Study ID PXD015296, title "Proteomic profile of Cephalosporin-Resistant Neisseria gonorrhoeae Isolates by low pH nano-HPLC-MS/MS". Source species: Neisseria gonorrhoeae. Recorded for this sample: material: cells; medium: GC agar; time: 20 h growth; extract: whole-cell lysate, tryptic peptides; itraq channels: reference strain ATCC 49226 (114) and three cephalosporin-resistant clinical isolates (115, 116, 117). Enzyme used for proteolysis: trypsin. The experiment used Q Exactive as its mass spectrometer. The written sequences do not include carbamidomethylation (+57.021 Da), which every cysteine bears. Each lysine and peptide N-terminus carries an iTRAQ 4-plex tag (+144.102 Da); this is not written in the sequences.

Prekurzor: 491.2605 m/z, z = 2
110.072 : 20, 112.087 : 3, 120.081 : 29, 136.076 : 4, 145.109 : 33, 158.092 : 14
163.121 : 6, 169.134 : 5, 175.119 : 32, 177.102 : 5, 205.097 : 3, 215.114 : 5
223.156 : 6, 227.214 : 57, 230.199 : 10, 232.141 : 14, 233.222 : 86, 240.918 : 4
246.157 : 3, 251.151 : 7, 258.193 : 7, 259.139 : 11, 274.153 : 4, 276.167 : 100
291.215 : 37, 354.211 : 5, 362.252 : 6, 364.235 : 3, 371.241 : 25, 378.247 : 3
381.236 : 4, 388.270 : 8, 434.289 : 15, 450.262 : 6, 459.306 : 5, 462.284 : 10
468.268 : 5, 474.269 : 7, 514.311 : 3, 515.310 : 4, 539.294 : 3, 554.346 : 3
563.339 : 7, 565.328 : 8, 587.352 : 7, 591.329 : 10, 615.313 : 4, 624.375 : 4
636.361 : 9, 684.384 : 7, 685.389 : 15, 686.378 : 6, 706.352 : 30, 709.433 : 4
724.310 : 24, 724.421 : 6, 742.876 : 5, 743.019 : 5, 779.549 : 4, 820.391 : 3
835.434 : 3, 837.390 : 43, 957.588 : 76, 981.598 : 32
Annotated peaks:
175.119  y1+
276.167  y2+
258.193  b1+
462.284  b3+
591.329  b4+
706.352  b5+
158.092  y1-NH3+
259.139  y2-NH3+
230.199  a1+
434.289  a3+
112.087  immonium R-NH3
120.081  immonium F
145.109  tag ion
Likeliest peptide: LGFEDTR 99%
Elemental formula: C40[13C]3H68N11[15N]O14 | Calculated monoisotopic mass: 980.5049 Da | Precursor mass error: +1.6 ppm | Intensity explained: 33% | Bond coverage: 5 of 6 | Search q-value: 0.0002 | Precursor neutral mass: 980.506 Da | Order taken from the database: G2-F3
Further peaks fit a co-eluting peptide: HVSPAFAEDPVR, charge 3, m/z 490.26; its peaks: y3+ 371.241, b2+ 381.236, b3+ 468.268, y5+ 615.313, b5+ 636.361